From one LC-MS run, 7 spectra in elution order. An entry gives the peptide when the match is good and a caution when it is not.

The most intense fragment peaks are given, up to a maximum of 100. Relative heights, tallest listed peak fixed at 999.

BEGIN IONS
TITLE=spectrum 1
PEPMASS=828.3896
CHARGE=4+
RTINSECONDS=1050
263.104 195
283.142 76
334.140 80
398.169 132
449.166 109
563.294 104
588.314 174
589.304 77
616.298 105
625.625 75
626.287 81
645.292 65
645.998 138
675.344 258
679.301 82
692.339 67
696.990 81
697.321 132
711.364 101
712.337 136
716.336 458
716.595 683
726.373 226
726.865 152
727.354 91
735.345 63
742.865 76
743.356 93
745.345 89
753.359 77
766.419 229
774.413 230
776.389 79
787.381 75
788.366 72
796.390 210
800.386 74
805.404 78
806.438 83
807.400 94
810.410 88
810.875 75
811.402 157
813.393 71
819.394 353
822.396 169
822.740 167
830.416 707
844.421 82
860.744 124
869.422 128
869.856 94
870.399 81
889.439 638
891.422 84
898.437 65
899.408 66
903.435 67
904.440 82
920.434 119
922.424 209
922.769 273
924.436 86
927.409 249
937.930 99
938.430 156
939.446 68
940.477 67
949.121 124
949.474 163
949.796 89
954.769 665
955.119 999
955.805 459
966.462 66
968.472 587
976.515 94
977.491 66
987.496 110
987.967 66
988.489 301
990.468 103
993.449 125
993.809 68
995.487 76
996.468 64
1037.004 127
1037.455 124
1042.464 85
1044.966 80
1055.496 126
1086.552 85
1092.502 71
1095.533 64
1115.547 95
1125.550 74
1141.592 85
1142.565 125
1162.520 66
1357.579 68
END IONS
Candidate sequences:
#1 GEFDPGQDTYQHPPK(+14.02)DSSGQHVDVSPTSQR | 75%
#2 GEFDPGQDTYQHPPKD(+14.02)SSGQHVDVSPTSQR | 10%
From protein: Aconitate hydratase, mitochondrial (ACO2, Q99798)
Explained peaks for the first candidate:
954.769: y26^3+
889.439: y8
968.472: y18^2+
988.489: y9
675.344: y6
774.413: y7
922.424: y25^3+
588.314: y5
822.396: y22^3+
645.998: y18^3+
398.169: int(DPGQ)
1037.004: y19^2+
860.744: y23^3+
449.166: b4
563.294: y10^2+
334.140: b3
742.865: y14^2+
283.142: int(PGQ)
1125.550: y10
800.386: y15^2+
903.435: y24^3+

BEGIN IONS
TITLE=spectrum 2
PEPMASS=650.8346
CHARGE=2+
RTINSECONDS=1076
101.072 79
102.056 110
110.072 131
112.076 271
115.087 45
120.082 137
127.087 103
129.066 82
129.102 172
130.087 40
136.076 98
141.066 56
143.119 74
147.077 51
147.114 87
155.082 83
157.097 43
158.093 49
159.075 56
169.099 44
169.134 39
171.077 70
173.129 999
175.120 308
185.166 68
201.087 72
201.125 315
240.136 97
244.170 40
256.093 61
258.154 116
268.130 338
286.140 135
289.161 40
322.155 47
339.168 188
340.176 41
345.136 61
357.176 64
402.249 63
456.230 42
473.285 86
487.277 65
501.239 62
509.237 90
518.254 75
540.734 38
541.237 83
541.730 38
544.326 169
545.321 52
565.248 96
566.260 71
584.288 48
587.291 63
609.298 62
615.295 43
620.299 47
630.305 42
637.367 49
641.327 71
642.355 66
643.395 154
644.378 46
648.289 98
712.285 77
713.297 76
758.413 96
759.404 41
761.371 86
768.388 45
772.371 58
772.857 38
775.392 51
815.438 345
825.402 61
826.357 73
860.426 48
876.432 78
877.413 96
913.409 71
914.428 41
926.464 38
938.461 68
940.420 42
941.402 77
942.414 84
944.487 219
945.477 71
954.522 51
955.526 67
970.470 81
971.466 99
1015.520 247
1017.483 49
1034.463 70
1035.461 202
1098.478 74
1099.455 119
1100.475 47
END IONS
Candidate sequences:
#1 EK(+27.99)AEGDVAALNR | 80%
#2 (+27.99)-EKAEGDVAALNR | 10%
From protein: Tropomyosin alpha-4 chain (TPM4, P67936)
Explained peaks for the first candidate:
815.438: y8
268.130: b2-18
175.120: y1
1015.520: y10
944.487: y9
339.168: b3-18
544.326: y5
643.395: y6
286.140: b2
102.056: a1
758.413: y7
473.285: y4
357.176: b3
402.249: y3
158.093: y1-17
289.161: y2
926.464: y9-18

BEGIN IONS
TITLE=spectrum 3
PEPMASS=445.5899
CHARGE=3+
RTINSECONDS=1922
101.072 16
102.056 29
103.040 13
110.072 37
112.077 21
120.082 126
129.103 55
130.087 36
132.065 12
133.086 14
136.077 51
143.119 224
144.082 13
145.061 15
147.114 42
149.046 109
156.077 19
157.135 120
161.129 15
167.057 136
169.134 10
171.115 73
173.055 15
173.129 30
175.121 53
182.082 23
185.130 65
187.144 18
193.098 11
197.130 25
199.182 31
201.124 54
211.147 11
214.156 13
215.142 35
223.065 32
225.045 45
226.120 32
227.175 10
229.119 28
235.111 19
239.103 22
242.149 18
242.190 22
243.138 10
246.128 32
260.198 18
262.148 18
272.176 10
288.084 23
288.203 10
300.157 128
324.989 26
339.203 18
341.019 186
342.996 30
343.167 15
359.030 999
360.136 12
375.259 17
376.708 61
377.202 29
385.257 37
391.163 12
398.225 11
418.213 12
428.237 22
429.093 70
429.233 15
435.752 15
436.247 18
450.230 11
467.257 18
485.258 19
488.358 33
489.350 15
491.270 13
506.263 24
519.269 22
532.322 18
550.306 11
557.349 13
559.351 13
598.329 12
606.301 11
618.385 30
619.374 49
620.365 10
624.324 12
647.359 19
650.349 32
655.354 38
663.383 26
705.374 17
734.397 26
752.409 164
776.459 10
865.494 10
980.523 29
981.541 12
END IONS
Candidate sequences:
#1 AVAIDLPGLGH(+57.02)SK | 70%
Explained peaks:
143.119: a2
752.409: y7
171.115: b2
376.708: y7^2+
129.103: y1-18
147.114: y1
655.354: y6
110.072: immonium H
130.087: y1-17
980.523: y9
734.397: y7-18
242.149: b3
214.156: a3
598.329: y5
865.494: y8

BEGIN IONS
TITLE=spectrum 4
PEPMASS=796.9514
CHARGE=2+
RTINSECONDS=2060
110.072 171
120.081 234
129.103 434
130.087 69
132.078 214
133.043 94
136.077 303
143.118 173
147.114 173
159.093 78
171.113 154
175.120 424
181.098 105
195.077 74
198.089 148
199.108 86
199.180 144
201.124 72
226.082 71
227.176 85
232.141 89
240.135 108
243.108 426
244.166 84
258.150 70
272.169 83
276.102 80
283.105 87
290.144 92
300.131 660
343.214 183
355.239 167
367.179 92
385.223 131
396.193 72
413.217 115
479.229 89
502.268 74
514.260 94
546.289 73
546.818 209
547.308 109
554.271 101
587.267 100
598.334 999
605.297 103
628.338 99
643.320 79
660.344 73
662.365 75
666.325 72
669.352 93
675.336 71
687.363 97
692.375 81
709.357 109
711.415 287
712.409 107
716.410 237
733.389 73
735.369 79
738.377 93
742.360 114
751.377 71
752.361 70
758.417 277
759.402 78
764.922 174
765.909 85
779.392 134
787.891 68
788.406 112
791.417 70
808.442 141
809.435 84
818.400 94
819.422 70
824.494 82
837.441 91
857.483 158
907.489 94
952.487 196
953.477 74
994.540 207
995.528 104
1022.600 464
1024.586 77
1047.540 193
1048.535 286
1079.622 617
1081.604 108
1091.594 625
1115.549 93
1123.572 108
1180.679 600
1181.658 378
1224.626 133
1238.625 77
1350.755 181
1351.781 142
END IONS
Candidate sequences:
#1 (+57.02)-GQGLTGPTLLPGTPAR | 70%
Explained peaks:
598.334: y6
300.131: b3
1079.622: y11
1180.679: y12
1022.600: y10
243.108: b2
175.120: y1
711.415: y7
343.214: y3
1350.755: y14
413.217: b4
514.260: b5
283.105: b3-17
824.494: y8
396.193: b4-17
751.377: b8-18
226.082: b2-17
752.361: b8-17

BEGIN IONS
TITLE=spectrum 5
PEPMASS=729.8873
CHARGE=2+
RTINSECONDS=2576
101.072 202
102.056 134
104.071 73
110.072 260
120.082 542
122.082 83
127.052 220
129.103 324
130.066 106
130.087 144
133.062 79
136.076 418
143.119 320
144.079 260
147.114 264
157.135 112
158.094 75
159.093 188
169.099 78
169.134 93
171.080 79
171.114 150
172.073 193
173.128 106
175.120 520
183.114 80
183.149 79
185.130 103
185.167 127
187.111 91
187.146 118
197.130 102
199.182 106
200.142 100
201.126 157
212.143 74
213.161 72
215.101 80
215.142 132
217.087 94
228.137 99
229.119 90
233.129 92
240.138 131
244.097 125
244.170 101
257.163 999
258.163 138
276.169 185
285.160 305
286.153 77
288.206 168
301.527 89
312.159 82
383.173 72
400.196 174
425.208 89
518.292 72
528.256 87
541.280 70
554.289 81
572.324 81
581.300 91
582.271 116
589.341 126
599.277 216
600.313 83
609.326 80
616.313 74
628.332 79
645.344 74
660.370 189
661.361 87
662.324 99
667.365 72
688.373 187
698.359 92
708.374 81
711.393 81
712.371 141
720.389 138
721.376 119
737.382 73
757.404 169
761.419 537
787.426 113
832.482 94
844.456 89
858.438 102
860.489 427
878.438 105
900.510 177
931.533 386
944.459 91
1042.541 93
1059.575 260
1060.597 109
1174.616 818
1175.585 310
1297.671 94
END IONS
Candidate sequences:
#1 (+57.02)-NIDQAVTAALETR | 90%
Formula: C60H103N19O23; Calculated mass: 1457.7474 Da; Precursor error: +8.6 ppm; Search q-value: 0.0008
Explained peaks:
257.163: a2
1174.616: y11
761.419: y7
175.120: y1
860.489: y8
931.533: y9
285.160: b2
1059.575: y10
144.079: a1
599.277: b5
101.072: immonium Q
172.073: b1
660.370: y6
276.169: y2
258.163: y2-18
102.056: immonium E
589.341: y5
721.376: precursor-17^2+
1042.541: y10-17
698.359: b6
158.094: y1-17
518.292: y4

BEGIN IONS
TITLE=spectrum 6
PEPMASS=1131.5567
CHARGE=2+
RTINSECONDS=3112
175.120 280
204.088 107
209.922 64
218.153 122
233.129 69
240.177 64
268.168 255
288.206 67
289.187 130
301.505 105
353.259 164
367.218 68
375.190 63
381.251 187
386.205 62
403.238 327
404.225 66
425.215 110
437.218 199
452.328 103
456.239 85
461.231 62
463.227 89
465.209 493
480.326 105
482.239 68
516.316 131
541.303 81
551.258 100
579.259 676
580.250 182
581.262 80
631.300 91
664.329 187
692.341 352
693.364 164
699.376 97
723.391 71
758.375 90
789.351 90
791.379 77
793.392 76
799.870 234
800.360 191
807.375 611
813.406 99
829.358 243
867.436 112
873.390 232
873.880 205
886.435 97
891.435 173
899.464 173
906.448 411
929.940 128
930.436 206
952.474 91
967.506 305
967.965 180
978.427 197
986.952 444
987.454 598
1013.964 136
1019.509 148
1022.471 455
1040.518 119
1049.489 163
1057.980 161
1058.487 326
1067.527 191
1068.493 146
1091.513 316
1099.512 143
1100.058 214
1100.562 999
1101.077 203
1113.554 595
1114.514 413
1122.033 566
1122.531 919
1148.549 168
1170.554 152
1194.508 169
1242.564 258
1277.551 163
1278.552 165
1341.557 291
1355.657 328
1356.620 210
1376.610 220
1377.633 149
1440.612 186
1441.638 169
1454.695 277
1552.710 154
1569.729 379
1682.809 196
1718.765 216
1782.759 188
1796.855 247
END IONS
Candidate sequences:
#1 GPLLVQDVVFTDEM(+15.99)AH(+57.02)FDR | 40%
Explained peaks:
1122.531: precursor-18^2+
1341.557: y10
175.120: y1
268.168: b3
437.218: y3
978.427: y7
1782.759: y14
381.251: b4
1440.612: y11
1194.508: y9
353.259: a4
480.326: b5
452.328: a5
631.300: y4
723.391: b7
240.177: a3

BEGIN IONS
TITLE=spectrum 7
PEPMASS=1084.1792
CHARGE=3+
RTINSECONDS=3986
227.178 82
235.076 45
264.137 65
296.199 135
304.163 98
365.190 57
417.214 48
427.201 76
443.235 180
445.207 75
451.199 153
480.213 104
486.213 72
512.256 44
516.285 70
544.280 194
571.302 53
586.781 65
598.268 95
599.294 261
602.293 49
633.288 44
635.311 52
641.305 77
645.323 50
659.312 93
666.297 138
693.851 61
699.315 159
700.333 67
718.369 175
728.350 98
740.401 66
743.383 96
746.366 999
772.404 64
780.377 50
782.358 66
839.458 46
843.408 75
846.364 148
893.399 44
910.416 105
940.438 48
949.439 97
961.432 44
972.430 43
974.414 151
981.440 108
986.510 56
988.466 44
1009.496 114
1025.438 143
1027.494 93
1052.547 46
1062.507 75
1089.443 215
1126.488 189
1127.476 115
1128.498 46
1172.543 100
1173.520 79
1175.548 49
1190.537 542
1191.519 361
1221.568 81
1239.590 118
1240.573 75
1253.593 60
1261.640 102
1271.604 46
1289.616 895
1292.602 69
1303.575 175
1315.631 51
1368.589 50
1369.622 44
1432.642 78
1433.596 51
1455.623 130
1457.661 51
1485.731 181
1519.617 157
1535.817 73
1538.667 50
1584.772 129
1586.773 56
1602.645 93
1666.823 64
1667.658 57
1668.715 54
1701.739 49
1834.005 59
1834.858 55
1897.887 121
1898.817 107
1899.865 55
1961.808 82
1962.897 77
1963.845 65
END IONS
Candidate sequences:
#1 HSGGFIFPPSYVPVVM(+15.99)SELTDQM(+31.99)TFMER | 55%
#2 HSGGFIFPPSYVPVVM(+15.99)SELTDQMTFM(+31.99)ER | 30%
From protein: UDP-glucuronosyltransferase 2B7 (UGT2B7, P16662)
Explained peaks for the first candidate:
746.366: b7
1289.616: b12
599.294: b6
1089.443: y8
544.280: int(PPSYV)
1485.731: b14
443.235: int(PVVM(+15.99))
718.369: a7
1303.575: y10
1519.617: y12
974.414: y7
846.364: y6
666.297: y5-17
296.199: int(VPV)
1897.887: y16-64
1009.496: b10-18
981.440: y16^2+
1261.640: a12
1172.543: b11-18
728.350: b7-18
304.163: y2
949.439: y16-64^2+
743.383: b14^2+
659.312: int(PVVM(+15.99)SE)
1027.494: b10
843.408: b8
445.207: int(PPSY)
486.213: b5
586.781: b11-18^2+
693.851: b13^2+
571.302: a6
645.323: b12^2+
1538.667: b27^2+
1271.604: b12-18
235.076: int(M(+15.99)S)
972.430: y16-18^2+

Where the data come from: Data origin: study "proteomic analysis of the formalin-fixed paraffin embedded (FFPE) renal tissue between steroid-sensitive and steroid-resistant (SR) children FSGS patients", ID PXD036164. Sample source (organism): Homo sapiens. Recorded for this sample: material: kidney biopsy, formalin-fixed paraffin-embedded; clinical group: focal segmental glomerulosclerosis (children). For digestion, trypsin was used. Recorded with HCD fragmentation (instrument: Q Exactive HF).